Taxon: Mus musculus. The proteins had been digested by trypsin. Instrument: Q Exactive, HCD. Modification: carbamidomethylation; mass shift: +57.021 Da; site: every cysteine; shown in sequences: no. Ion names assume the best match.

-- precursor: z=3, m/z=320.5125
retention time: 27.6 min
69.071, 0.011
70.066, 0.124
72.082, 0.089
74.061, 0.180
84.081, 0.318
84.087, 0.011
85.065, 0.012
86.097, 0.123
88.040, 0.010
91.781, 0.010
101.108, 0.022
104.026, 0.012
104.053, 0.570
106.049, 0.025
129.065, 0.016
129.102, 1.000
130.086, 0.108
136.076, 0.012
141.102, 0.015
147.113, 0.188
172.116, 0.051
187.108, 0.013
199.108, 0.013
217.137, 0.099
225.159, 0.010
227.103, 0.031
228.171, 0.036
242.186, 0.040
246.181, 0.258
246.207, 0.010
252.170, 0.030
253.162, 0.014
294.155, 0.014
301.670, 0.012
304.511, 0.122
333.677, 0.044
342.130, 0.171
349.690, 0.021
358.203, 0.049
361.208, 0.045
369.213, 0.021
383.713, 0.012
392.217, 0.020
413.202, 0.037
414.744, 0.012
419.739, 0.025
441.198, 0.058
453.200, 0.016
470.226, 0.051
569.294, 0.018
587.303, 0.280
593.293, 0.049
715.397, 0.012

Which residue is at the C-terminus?
Lysine, written K.

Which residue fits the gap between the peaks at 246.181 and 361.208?
The match is aspartate (D): gap 115.027, residue mass 115.027.

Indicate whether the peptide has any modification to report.
No reportable modification.

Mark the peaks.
[(70.066, "imm. P"), (72.082, "imm. V"), (74.061, "y1²⁺"), (84.081, "imm. K-NH3"), (86.097, "imm. L/I"), (88.040, "imm. D"), (101.108, "imm. K"), (104.053, "imm. M"), (129.102, "y1-H2O"), (130.086, "y1-NH3"), (147.113, "y1"), (199.108, "int. PE-CO"), (217.137, "a2"), (227.103, "int. PE"), (228.171, "y2-H2O"), (242.186, "int. IK"), (246.181, "y2"), (294.155, "y5²⁺"), (342.130, "int. PED"), (349.690, "y6-NH3²⁺"), (358.203, "y6²⁺"), (361.208, "y3"), (414.744, "y7²⁺"), (441.198, "int. PEDV"), (470.226, "int. KPED"), (569.294, "y5-H2O"), (587.303, "y5"), (715.397, "y6")]

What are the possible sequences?
1. MIKPEDVK (0.99)

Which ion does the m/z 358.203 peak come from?
Ion y6²⁺ is the peak at m/z 358.203: the last 6 residues (KPEDVK), charge 2+.

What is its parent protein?
Recoverin (Rcvrn, P34057), residues 132 to 139.

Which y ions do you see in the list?
y1, y2, y3, y5, y6 and y7.